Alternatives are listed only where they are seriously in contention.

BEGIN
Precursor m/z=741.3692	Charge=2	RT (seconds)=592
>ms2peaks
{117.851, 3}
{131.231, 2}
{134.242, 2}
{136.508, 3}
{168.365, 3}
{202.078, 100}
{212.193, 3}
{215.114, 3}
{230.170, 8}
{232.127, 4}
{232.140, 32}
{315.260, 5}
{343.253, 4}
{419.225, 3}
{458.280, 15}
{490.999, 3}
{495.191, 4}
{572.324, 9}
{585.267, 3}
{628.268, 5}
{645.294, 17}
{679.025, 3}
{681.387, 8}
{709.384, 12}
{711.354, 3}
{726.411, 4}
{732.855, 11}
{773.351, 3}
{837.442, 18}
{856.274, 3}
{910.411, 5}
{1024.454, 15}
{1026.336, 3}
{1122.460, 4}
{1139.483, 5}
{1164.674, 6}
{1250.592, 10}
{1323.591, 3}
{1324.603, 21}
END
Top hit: [+229.1629]-IDNHQPNSDGR
Probability correct: 0.99
Modifications: a TMT 6/10/11-plex tag on the N-terminus; Precursor error: +1.1 ppm; Backbone bonds with an ion: 6 of 10; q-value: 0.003; Observed mass: 1480.724 Da; Cleavage: one end was not made by the enzyme; Order not shown by the fragments: P6-D9, G10-R11
Identified fragments: [(232.140, "y2"), (837.442, "b5"), (645.294, "y6"), (1024.454, "y9"), (458.280, "b2"), (709.384, "b4"), (732.855, "precursor-NH3(2+)"), (1250.592, "b9"), (572.324, "b3"), (230.170, "tag ion"), (681.387, "a4"), (628.268, "y6-NH3"), (1139.483, "y10"), (315.260, "a1"), (910.411, "y8"), (343.253, "b1"), (1122.460, "y10-NH3"), (495.191, "internal DNHQ"), (215.114, "y2-NH3"), (419.225, "b5(2+)"), (773.351, "y7")]

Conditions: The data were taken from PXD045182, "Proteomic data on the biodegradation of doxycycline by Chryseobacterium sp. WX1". Sample: Chryseobacterium sp. P567. Sample details: strain: WX1; material: cells; time: 24 h; medium: doxycycline degradation medium. Proteolysis was carried out with trypsin. The instrument in this experiment was Orbitrap Exploris 480; ions were fragmented by HCD.